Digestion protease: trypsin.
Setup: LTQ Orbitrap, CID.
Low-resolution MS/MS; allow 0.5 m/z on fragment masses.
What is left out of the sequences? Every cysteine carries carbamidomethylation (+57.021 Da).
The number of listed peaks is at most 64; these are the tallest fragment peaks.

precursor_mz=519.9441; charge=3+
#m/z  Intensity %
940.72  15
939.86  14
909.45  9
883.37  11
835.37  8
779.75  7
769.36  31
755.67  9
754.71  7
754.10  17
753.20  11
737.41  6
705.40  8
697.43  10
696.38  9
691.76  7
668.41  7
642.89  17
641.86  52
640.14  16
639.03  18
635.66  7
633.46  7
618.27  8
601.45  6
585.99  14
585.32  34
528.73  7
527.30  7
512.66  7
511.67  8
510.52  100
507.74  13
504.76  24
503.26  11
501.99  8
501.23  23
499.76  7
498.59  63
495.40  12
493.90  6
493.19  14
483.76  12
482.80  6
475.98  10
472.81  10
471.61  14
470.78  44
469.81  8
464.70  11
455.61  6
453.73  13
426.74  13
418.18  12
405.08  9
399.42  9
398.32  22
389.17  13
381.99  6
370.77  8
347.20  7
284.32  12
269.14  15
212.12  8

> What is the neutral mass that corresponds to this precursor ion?
First m/z − 1.00728, then × 3: 1556.810 Da.

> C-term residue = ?
That is arginine (R).

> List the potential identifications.
M[Oxidation]KLNDLSPAPGSRR
Match probability: 99%

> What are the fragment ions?
641.86 → y12^2+
470.78 → y9^2+
585.32 → y11^2+
389.17 → b3
418.18 → y3
503.26 → b4
370.77 → y7^2+
618.27 → b5
493.90 → b9^2+

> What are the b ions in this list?
b3, b4, b5 and b9.

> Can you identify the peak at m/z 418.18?
That's y3 at m/z 418.18, in other words the last 3 residues (SRR), charge 1+.

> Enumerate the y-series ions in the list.
y3, y7, y9, y11 and y12.